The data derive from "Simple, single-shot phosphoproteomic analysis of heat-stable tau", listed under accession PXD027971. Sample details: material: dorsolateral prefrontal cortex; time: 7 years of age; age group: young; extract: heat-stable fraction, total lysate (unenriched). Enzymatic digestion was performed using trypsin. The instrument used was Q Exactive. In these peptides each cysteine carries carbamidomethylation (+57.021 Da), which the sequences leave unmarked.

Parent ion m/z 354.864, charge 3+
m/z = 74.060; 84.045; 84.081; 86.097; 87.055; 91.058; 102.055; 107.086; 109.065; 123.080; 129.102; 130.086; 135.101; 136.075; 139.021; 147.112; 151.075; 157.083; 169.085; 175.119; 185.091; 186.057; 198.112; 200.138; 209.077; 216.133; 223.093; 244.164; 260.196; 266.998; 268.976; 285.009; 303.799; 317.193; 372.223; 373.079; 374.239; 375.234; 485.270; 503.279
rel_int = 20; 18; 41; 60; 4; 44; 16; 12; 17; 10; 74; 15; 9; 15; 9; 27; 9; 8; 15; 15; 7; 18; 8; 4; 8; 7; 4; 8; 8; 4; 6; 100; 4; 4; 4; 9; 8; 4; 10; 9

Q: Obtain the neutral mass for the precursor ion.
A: It comes to 1061.570 Da, via (m/z − 1.00728) × 3.

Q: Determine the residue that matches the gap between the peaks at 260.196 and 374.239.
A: Spacing 114.043 -> asparagine (N), residue mass 114.043.

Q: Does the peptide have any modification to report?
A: Nope.

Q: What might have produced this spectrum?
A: SKVGSTENIK
Est. probability: 99%
Next best: none in contention

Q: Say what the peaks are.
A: 129.10 is y1-18 | 86.10 is immonium L/I | 84.08 is immonium K-17 | 147.11 is y1 | 74.06 is y1(2+) | 84.05 is immonium E-18 | 102.06 is immonium E | 130.09 is y1-17 | 485.27 is y4-18 | 503.28 is y4 | 374.24 is y3 | 260.20 is y2 | 216.13 is b2 | 372.22 is b4 | 87.06 is immonium N

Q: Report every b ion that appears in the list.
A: b2 and b4.